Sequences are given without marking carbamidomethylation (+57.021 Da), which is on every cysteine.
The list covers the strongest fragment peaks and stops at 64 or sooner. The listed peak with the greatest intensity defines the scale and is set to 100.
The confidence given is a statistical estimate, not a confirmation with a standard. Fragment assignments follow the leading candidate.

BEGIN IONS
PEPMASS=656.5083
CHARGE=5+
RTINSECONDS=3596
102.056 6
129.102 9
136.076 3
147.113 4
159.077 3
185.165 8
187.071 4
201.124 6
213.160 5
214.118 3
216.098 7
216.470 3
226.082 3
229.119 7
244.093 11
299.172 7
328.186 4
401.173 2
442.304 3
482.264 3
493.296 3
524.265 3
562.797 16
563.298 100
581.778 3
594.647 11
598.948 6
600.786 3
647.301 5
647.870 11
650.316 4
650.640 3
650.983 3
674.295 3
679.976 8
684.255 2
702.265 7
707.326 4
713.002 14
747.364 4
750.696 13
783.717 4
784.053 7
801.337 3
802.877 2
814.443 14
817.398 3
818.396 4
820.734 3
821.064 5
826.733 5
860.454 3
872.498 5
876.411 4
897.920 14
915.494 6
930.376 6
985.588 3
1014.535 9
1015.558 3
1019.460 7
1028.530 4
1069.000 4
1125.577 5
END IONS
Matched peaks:
- y1 +K, 147.11
- y9(2+), 524.27
- y10(2+) +D, 581.78
- y15(2+), 897.92
- y15(3+), 598.95
- y17(2+) +NE, 1019.46
- y17(3+), 679.98
- y18(2+) +V, 1069.00
- y18(3+), 713.00
- y19(3+) +L, 750.70
- y20(3+) +V, 783.72
- y21(3+) +E, 826.73
- b2 +NE, 244.09
- b8, 702.27
- b9 +V, 801.34
- b10 +E, 930.38
- y1-H2O, 129.10
- b2-H2O, 226.08
- b8-H2O, 684.26
- a2, 216.10
- internal-VEV, 328.19
- immonium E, 102.06
- immonium Y, 136.08
- y20(3+) iso1, 784.05
Leading candidate: NETGGGEGVEVLVNEPYEKDDGEKGQYTHK (90%)
Modified residues: none; Calculated mass: 3277.5011 Da; Bond coverage: 11 of 29; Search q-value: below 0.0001; From protein: Phosphatidylinositol transfer protein alpha isoform (Pitpna, P53810); Protein positions: 32-61; Taxon: Mus musculus; Residues the ladder does not order: N1-E2, T3-G8, N14-E15, P16-D20, G22-H29

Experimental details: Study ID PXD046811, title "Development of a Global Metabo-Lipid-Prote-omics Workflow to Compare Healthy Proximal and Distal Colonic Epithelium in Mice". Sample organism: Mus musculus. Sample details: genotype: wild type; health: healthy. The proteins underwent trypsin digestion. Which instrument and fragmentation? Q Exactive HF-X and HCD.